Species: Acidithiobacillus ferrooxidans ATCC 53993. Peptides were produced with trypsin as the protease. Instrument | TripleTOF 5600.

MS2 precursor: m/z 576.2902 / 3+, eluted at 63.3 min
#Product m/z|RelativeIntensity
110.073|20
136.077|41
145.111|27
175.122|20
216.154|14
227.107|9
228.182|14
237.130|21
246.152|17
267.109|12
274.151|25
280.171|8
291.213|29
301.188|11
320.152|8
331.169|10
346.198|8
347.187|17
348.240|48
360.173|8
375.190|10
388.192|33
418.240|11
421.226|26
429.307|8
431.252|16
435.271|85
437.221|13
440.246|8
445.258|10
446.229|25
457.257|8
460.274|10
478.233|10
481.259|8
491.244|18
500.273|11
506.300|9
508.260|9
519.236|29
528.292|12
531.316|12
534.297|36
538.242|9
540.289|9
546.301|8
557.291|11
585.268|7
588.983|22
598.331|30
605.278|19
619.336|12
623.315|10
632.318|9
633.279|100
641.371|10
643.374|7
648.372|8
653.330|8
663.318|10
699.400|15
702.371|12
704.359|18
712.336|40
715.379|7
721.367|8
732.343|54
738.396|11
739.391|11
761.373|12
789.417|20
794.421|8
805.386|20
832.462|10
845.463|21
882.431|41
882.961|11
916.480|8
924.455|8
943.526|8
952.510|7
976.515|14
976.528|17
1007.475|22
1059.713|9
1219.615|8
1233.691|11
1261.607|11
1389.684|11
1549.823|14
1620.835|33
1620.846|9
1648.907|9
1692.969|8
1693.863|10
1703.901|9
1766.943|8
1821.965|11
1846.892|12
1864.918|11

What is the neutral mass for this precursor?
1725.849 Da, obtained as 3 × (m/z − 1.00728).

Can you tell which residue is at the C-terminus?
Residue: arginine (R).

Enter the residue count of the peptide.
Length: 15 residues.

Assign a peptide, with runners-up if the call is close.
[iTRAQ4plex]-ADGMNVIAVHEAAER (0.99)

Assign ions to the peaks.
175.122: y1
446.229: y4
712.336: y6
882.431: y8
331.169: b2
388.192: b3
519.236: b4
633.279: b5
732.343: b6
916.480: b8
632.318: b11-H2O(2+)
605.278: a5
110.073: Imm-H

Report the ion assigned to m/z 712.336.
The ion at m/z 712.336 is y6, corresponding to the last 6 residues (HEAAER), charge 1+.

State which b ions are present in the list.
b2, b3, b4, b5, b6 and b8.